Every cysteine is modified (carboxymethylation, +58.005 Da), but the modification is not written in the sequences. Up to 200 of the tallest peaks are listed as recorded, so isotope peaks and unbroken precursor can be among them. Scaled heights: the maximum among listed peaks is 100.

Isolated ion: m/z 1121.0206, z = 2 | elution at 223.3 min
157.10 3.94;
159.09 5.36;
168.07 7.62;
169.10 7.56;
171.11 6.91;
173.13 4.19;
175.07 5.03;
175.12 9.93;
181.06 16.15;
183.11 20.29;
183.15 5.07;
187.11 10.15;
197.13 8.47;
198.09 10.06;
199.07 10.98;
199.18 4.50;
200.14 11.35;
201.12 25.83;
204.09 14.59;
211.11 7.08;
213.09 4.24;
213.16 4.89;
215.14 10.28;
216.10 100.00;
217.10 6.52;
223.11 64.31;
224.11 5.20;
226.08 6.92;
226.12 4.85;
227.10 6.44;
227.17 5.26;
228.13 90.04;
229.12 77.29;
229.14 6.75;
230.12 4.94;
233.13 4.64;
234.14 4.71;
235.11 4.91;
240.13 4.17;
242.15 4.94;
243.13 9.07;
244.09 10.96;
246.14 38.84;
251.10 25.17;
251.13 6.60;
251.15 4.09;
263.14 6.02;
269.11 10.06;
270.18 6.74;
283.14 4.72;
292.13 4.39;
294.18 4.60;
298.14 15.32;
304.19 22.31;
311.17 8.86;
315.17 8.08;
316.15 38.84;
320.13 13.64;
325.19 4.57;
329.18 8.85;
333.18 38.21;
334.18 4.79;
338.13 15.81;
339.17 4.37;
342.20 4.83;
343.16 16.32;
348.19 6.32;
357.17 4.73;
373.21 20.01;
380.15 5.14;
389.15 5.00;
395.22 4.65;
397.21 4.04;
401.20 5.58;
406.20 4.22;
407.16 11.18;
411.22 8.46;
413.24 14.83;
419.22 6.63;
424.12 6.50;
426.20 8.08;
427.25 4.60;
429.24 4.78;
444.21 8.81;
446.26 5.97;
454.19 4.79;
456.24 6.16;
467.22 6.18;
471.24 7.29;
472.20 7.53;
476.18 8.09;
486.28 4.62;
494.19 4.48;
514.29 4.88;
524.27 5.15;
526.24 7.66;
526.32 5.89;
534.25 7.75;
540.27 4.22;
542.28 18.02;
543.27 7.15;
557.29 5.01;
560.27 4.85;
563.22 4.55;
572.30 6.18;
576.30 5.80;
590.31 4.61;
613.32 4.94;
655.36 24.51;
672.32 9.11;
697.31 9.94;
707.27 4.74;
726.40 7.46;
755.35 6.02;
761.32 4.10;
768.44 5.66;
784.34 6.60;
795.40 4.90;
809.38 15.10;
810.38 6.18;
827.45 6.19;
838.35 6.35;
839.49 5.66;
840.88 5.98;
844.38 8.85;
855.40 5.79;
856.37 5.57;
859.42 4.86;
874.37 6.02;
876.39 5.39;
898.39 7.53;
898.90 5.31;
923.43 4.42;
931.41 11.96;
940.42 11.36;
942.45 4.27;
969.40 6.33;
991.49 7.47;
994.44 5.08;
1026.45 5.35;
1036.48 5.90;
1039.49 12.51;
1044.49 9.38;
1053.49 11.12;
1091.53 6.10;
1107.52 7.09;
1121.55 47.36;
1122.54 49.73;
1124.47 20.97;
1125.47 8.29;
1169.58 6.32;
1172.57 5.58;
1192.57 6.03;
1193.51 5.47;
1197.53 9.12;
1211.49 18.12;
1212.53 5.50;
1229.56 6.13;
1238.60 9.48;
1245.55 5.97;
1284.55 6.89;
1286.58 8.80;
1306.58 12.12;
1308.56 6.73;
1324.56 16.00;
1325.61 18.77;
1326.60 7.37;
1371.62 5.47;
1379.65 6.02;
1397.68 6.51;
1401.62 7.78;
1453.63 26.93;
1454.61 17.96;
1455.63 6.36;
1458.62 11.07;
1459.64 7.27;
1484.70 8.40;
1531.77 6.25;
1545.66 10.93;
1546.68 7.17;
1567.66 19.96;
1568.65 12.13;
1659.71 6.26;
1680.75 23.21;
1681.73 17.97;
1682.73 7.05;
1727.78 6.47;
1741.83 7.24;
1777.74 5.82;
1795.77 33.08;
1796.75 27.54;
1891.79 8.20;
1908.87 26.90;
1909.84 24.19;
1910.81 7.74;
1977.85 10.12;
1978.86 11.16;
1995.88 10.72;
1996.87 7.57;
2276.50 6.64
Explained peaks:
228.13 → y2-H2O
229.12 → y2-NH3
223.11 → a2
246.14 → y2
316.15 → y3-NH3
333.18 → y3
1795.77 → b17
1453.63 → b14
1908.87 → b18
251.10 → b2
1680.75 → b16
1124.47 → b11
1567.66 → b15
1211.49 → b12
343.16 → int(NLD)
1324.56 → b13
338.13 → b3
320.13 → b3-H2O
1568.65 → b15 M+1
1306.58 → b13-H2O
407.16 → b4-H2O
1053.49 → b20-H2O++
1995.88 → b19
311.17 → int(LSQ-H2O)
329.18 → int(LSQ)
444.21 → int(SLEN)
1125.47 → b11 M+1
315.17 → y3-H2O
1996.87 → b19 M+1
472.20 → int(ENLD)
898.39 → b17++
543.27 → y5-H2O
229.14 → y2-H2O M+1
784.34 → b15++
838.35 → b9-H2O
969.40 → b10-H2O
456.24 → int(NLDL)
840.88 → b16++
446.26 → y4
1777.74 → b17-H2O
856.37 → b9
1193.51 → b12-H2O
898.90 → b17++ M+1
230.12 → y2-NH3 M+1
342.20 → int(LDL)
334.18 → y3 M+1
429.24 → y4-NH3
357.17 → int(LEN)
494.19 → b5-H2O
339.17 → int(LEN-H2O)
Shortlist:
* SYSSSSGSLMHSLENLDLSQV: secure
Mods: none | Elemental formula: C93H149N25O37S | Calculated monoisotopic mass: 2240.0267 Da | Precursor mass error: -0.0 ppm | Bond coverage: 12 of 20 | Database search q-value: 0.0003 | Species: Callithrix jacchus | Precursor neutral mass: 2240.027 Da

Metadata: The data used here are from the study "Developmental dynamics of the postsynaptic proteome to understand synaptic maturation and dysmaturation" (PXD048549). Species in the dataset: Callithrix jacchus and Mus musculus. The sample: health: normal; time: adult; extract: postsynaptic density fraction. enzyme=trypsin. Spectra were acquired by HCD fragmentation; the instrument was Q Exactive HF-X.